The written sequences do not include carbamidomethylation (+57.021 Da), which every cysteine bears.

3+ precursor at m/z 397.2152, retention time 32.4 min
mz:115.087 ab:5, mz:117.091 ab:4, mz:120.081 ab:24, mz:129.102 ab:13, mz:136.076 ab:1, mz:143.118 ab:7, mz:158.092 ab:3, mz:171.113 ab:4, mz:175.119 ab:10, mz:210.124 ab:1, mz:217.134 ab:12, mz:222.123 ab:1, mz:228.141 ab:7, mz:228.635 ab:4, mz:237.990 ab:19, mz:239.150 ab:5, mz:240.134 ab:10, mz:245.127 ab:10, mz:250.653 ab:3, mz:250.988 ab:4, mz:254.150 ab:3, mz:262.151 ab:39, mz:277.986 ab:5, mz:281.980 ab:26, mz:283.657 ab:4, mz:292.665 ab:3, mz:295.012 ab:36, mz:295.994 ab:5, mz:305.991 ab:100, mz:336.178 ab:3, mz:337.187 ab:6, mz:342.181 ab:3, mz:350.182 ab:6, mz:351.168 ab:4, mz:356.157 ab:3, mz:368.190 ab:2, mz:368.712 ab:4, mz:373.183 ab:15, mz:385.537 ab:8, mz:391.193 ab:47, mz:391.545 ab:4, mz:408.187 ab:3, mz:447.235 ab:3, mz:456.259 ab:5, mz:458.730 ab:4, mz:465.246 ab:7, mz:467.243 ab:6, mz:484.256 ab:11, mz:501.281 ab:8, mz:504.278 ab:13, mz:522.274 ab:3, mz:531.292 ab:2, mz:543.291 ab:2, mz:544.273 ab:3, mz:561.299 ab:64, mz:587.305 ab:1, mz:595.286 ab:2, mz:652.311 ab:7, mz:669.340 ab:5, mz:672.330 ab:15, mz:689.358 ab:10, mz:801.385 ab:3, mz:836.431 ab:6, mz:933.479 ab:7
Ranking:
1) QKPFQGLESR (99%)
Chemical formula: C52H84N16O16 | Theoretical neutral mass: 1188.6251 Da | Mass error: -1.1 ppm | Matched intensity: 51% | Cleavages seen: 9 of 9 | From protein: Early growth response protein 1 (EGR1, P18146) | Protein positions: 271-280 | Protein's organism: Homo sapiens
Marked peaks:
- 561.299: y5
- 391.193: y3
- 262.151: y2
- 120.081: b2-H2O++
- 373.183: y3-H2O
- 672.330: y6-NH3
- 504.278: y4
- 484.256: b4-NH3
- 689.358: y6
- 240.134: b2-NH3
- 245.127: y2-NH3
- 175.119: y1
- 501.281: b4
- 143.118: GL-CO internal
- 933.479: y8
- 467.243: y8++
- 836.431: y7
- 337.187: b3-NH3
- 239.150: b2-H2O
- 669.340: b6-NH3
- 171.113: GL internal
- 458.730: y8-NH3++
- 158.092: y1-NH3
- 336.178: y6-H2O++
- 544.273: y5-NH3
- 543.291: y5-H2O
- 531.292: y9++

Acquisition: The sample was obtained from Homo sapiens. Fragmented by HCD.